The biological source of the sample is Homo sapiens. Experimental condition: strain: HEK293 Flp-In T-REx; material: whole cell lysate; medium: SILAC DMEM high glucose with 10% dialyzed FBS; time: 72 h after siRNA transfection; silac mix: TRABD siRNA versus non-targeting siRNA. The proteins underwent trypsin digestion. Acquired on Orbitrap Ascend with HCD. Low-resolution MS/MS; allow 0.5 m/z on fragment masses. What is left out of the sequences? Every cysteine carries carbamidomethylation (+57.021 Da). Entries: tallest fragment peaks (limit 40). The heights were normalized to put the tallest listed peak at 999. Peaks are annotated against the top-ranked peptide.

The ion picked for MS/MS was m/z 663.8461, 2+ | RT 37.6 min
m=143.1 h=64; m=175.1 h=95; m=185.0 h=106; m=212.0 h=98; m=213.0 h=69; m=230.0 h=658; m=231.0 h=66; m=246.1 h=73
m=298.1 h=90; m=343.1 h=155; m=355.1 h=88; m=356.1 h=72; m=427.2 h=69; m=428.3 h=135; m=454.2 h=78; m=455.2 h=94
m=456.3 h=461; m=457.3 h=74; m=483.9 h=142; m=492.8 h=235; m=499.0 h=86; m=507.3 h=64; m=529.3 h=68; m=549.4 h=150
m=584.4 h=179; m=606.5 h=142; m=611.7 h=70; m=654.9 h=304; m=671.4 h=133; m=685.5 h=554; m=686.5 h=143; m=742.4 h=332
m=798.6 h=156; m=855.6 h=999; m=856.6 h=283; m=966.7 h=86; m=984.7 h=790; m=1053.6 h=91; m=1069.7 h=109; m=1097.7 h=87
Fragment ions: 671.4 (y6), 742.4 (y7 +A), 855.6 (y8 +I), 428.3 (y8++), 1069.7 (y10 +DV), 355.1 (b3-H2O), 454.2 (b4-H2O), 455.2 (b4-NH3), 230.0 (a2), 654.9 (precursor-H2O++), 856.6 (y8 isotope)
Peptide candidates:
1) QEDVIATANLSR(+10.01) - near certain
Modifications: a heavy SILAC label on R12; Calculated mass: 1325.6815 Da; Mass error: -2.9 ppm; Intensity explained: 41%; Bond coverage: 4 of 11; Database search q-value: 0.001; Residues the ladder does not order: Q1-E2, D3-V4, T7-R12